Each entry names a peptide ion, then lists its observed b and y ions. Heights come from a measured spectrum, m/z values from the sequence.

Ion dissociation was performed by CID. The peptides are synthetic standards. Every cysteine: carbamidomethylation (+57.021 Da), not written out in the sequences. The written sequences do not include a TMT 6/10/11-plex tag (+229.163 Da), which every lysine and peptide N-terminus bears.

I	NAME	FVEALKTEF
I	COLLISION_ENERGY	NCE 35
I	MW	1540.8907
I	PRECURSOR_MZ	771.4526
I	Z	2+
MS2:
[377.239,0.46] "b1" / [476.307,0.33] "b2" / [573.868,0.57] "b6(2+)" / [583.337,0.03] "y8(2+)" / [605.350,0.64] "b3" / [624.392,0.55] "b7(2+)" / [676.387,0.38] "b4" / [688.913,1.00] "b8(2+)"
[753.434,0.29] "y4" / [789.471,0.25] "b5" / [866.518,0.24] "y5" / [937.556,0.55] "y6" / [1066.598,0.43] "y7" / [1146.729,0.02] "b6" / [1165.667,0.43] "y8"

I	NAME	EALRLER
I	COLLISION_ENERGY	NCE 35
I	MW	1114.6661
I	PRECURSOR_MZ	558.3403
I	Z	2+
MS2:
[175.119,0.26] "y1" / [304.162,0.02] "y2" / [343.719,0.01] "y5(2+)" / [350.221,0.06] "b4(2+)" / [359.213,0.20] "b1" / [379.238,0.10] "y6(2+)" / [406.763,0.04] "b5(2+)" / [417.246,0.06] "y3"
[430.250,0.04] "b2" / [471.285,0.36] "b6(2+)" / [543.334,0.18] "b3" / [573.347,0.01] "y4" / [686.431,0.04] "y5" / [699.435,0.05] "b4" / [757.468,0.18] "y6" / [812.519,0.04] "b5"
[941.562,1.00] "b6"

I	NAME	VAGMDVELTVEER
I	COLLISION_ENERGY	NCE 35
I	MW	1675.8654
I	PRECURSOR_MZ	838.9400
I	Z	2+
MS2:
[304.162,0.19] "y2" / [329.239,0.27] "b1" / [400.276,0.17] "b2" / [433.204,0.04] "y3" / [457.297,0.13] "b3" / [532.273,0.04] "y4" / [545.275,0.01] "y9(2+)" / [588.338,0.15] "b4"
[633.320,0.08] "y5" / [639.306,0.01] "y11(2+)" / [674.824,0.02] "y12(2+)" / [703.365,1.00] "b5" / [746.404,0.33] "y6" / [802.433,0.23] "b6" / [875.447,0.12] "y7" / [931.476,0.44] "b7"
[974.515,0.80] "y8" / [1044.560,0.19] "b8" / [1089.542,0.16] "y9" / [1145.607,0.12] "b9" / [1220.583,0.07] "y10" / [1244.676,0.06] "b10" / [1277.604,0.32] "y11" / [1348.641,0.60] "y12"
[1373.718,0.33] "b11" / [1502.761,0.23] "b12"

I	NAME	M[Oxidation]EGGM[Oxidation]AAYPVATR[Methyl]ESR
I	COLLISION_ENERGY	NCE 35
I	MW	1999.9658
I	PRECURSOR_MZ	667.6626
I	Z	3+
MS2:
[262.151,0.41] "y2" / [377.206,0.02] "b1" / [391.194,0.02] "y3" / [416.735,0.01] "y7(2+)" / [465.262,0.10] "y8(2+)" / [506.248,0.05] "b2" / [546.793,0.04] "y9(2+)" / [561.310,0.02] "y4"
[563.270,0.01] "b3" / [582.312,0.04] "y10(2+)" / [617.831,0.24] "y11(2+)" / [620.291,0.05] "b4" / [662.358,0.01] "y5" / [719.859,0.03] "y13(2+)" / [733.395,0.02] "y6" / [748.370,0.13] "y14(2+)"
[767.327,0.03] "b5" / [812.891,0.09] "y15(2+)" / [832.464,0.01] "y7" / [838.364,0.85] "b6" / [870.418,1.00] "b14(2+)" / [909.401,0.10] "b7" / [913.934,0.11] "b15(2+)" / [929.516,0.07] "y8"
[1072.464,0.06] "b8" / [1092.580,0.01] "y9"

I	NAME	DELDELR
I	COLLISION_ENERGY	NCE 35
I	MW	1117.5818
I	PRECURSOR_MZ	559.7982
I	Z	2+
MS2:
[175.119,0.12] "y1" / [288.203,0.75] "y2" / [345.197,0.16] "b1" / [417.246,0.52] "y3" / [474.240,0.16] "b2" / [532.273,0.14] "y4" / [587.324,0.08] "b3" / [645.357,0.10] "y5"
[702.351,1.00] "b4" / [774.399,0.12] "y6" / [831.393,0.93] "b5" / [944.477,0.17] "b6"

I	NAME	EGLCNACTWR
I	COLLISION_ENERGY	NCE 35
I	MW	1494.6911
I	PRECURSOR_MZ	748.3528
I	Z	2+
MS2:
[359.213,0.43] "b1" / [361.198,0.10] "y2" / [416.234,0.21] "b2" / [462.246,0.08] "y3" / [529.318,0.43] "b3" / [569.250,0.01] "y9(2+)" / [622.277,0.15] "y4" / [689.349,0.24] "b4"
[693.314,0.25] "y5" / [803.392,0.36] "b5" / [807.357,0.24] "y6" / [874.429,0.39] "b6" / [967.387,0.49] "y7" / [1034.460,0.43] "b7" / [1080.471,0.10] "y8" / [1135.507,0.49] "b8"
[1137.493,1.00] "y9" / [1321.587,0.31] "b9"

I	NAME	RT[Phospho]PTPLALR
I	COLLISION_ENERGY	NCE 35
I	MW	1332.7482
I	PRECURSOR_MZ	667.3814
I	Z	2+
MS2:
[288.203,0.02] "y2" / [359.240,0.03] "y3" / [386.271,0.09] "b1" / [472.324,0.02] "y4" / [474.749,0.02] "y8(2+)" / [523.784,0.03] "b7(2+)" / [567.285,0.03] "b2" / [569.377,0.34] "y5"
[580.326,0.06] "b8(2+)" / [765.386,0.04] "b4" / [767.477,1.00] "y7" / [862.439,0.02] "b5" / [948.491,0.05] "y8" / [975.523,0.03] "b6" / [1046.560,0.02] "b7" / [1159.644,0.11] "b8"

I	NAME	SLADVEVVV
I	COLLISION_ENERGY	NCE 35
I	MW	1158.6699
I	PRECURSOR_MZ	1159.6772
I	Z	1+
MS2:
[430.286,0.02] "b2" / [501.323,0.04] "b3" / [616.350,0.31] "b4" / [715.419,0.17] "b5" / [844.461,0.47] "b6" / [943.530,0.84] "b7" / [1042.598,1.00] "b8"